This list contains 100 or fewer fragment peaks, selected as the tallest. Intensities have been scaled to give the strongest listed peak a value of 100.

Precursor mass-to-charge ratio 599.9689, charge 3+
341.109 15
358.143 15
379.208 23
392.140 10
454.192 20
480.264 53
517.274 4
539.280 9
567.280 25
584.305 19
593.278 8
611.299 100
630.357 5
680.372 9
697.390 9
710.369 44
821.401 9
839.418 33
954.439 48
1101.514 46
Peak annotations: [(379.208, "y3"), (480.264, "y4"), (611.299, "y5"), (710.369, "y6"), (839.418, "y7"), (954.439, "y8"), (1101.514, "y9"), (358.143, "b4"), (584.305, "b6"), (697.390, "b7"), (593.278, "y5-H2O"), (821.401, "y7-H2O"), (341.109, "b4-NH3"), (454.192, "b5-NH3"), (567.280, "b6-NH3"), (680.372, "b7-NH3")]
Matches:
  DNGALLIFDEVMTGFR (99%)
PTMs: none
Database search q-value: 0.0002
Precursor neutral mass: 1796.885 Da

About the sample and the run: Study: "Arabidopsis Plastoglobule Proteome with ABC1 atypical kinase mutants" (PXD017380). The material is from Arabidopsis thaliana. The sample: strain: Col-0; time: 2.5 weeks growth; medium: soil, 16 hour photoperiod. The peptides come from proteins digested with trypsin. Instrument = Q Exactive.